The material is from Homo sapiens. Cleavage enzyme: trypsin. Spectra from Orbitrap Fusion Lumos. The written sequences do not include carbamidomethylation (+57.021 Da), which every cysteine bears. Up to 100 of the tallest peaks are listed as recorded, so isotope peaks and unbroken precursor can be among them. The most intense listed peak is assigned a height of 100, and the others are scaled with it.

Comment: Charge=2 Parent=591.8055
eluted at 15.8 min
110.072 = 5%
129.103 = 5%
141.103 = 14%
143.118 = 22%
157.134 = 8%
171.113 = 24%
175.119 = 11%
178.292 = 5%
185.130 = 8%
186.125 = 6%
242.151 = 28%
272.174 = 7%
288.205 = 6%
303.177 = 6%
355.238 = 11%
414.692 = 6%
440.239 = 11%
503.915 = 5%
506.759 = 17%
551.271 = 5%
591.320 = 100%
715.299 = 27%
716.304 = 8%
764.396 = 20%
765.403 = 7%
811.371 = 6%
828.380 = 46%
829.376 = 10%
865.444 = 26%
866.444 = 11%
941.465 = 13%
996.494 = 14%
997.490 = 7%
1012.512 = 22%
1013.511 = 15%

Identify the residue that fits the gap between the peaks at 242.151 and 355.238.
The residue mass of leucine or isoleucine (L/I) is 113.084, which matches the gap of 113.087.

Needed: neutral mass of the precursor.
The expression (m/z − 1.00728) × 2 evaluates to 1181.596 Da.

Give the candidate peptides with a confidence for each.
AVAILCN(+0.98)HQR (very high, 98%)

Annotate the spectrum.
828.380 → y6
242.151 → b3
715.299 → y5
171.113 → b2
143.118 → a2
1012.512 → y8
506.759 → y8²⁺
1013.511 → y8 iso1
941.465 → y7
440.239 → y3
355.238 → b4
175.119 → y1
185.130 → internal AI
157.134 → internal AI-CO
716.304 → y5 iso1
303.177 → y2
414.692 → y6²⁺
110.072 → imm(H)

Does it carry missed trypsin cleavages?
The peptide contains none.

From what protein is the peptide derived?
DNA topoisomerase 1 (TOP1, P11387), residues 625 to 634.

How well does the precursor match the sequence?
Referenced to the computed m/z of 591.8060, the error is -0.9 ppm.